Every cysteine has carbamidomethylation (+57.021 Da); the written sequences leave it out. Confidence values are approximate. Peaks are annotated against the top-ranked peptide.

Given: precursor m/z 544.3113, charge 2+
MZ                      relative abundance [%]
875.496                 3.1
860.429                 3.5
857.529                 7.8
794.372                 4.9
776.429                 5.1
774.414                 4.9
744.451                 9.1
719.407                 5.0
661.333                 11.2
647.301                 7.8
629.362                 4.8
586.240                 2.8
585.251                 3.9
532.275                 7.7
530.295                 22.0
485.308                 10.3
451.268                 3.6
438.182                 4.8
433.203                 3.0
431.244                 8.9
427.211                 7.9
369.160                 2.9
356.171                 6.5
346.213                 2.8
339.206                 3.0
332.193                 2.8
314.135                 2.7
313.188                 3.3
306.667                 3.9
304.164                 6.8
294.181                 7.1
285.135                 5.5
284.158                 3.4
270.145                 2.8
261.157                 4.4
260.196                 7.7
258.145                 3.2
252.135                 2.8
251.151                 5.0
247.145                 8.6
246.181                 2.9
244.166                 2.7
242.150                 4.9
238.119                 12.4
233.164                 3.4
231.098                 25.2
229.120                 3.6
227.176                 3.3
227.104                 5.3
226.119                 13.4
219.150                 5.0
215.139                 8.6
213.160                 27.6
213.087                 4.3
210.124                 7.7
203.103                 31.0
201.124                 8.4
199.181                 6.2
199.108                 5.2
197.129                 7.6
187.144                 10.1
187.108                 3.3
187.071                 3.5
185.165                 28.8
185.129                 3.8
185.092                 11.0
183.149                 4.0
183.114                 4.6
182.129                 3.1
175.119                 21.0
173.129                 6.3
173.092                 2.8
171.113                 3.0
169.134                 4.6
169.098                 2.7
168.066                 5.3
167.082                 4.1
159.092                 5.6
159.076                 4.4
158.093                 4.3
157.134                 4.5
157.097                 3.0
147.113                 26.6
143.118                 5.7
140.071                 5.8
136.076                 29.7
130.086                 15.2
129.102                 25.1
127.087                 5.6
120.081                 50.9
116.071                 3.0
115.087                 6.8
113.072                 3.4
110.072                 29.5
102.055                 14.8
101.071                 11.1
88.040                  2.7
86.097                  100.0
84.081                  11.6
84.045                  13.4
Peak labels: 147.11 y1 +K | 294.18 y2 +F | 431.24 y3 +H | 744.45 y6 +SIL | 857.53 y7 +L | 231.10 b2 +TE | 129.10 y1-H2O | 130.09 y1-NH3 | 213.09 b2-H2O | 776.43 b7-H2O | 203.10 a2 | 451.27 internal SILH | 84.05 imm. E-H2O | 84.08 imm. K-NH3 | 86.10 imm. L/I | 102.06 imm. E | 110.07 imm. H | 120.08 imm. F
Match: TELSILHFK [98%]
Precursor error: +0.6 ppm; Matched intensity: 42%; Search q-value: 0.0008; Precursor neutral mass: 1086.608 Da; Order taken from the database: T1-E2, S4-L6
Likely interfering peptide: VLVFVPTANK, charge 2, m/z 544.33; its peaks: 213.16 b2 | 261.16 y2 | 332.19 y3 | 530.30 y5 | 629.36 y6 | 875.50 y8

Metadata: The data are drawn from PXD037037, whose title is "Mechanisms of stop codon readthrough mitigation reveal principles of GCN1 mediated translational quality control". The study's record names Caenorhabditis elegans and Homo sapiens. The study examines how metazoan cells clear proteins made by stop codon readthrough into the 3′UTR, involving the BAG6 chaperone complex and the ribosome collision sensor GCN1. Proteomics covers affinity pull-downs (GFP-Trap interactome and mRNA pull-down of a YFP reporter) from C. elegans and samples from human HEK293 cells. The protease here was trypsin. The instrument in this experiment was Q Exactive HF; ions were fragmented by HCD.